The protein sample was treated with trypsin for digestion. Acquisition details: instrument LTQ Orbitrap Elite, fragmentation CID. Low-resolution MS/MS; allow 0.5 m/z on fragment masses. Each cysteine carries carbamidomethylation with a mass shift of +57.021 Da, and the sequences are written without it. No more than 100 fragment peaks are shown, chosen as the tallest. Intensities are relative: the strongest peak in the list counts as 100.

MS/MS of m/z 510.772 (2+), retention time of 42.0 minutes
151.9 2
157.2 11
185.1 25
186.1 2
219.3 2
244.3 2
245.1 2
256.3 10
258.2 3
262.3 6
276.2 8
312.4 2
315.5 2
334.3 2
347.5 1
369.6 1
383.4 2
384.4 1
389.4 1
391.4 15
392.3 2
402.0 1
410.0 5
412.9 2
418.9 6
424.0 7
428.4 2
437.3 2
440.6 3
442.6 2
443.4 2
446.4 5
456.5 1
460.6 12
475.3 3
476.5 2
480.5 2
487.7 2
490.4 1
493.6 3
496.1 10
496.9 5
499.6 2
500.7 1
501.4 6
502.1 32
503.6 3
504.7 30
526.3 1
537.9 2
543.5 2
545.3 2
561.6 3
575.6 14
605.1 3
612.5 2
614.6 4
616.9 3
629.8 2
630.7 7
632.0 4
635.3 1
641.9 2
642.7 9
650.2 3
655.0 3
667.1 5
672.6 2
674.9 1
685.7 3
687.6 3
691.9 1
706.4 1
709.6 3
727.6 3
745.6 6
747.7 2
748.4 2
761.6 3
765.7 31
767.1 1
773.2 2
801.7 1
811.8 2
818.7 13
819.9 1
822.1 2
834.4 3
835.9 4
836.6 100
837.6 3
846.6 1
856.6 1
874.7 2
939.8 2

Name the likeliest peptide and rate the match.
AIAW(+3.99)AIDEK
ID confidence: strong

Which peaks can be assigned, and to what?
m/z 157.2: a2
m/z 185.1: b2
m/z 256.3: b3
m/z 276.2: y2
m/z 391.4: y3
m/z 392.3: y3 iso1
m/z 428.4: b4-H2O
m/z 446.4: b4
m/z 502.1: p-H2O^2
m/z 504.7: y4
m/z 575.6: y5
m/z 612.5: b6-H2O
m/z 630.7: b6
m/z 727.6: b7-H2O
m/z 745.6: b7
m/z 765.7: y6
m/z 836.6: y7
m/z 837.6: y7 iso1
m/z 874.7: b8

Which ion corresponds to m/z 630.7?
The peak at m/z 630.7 is the ion b6, which here means the first 6 residues (AIAWAI), charge 1+.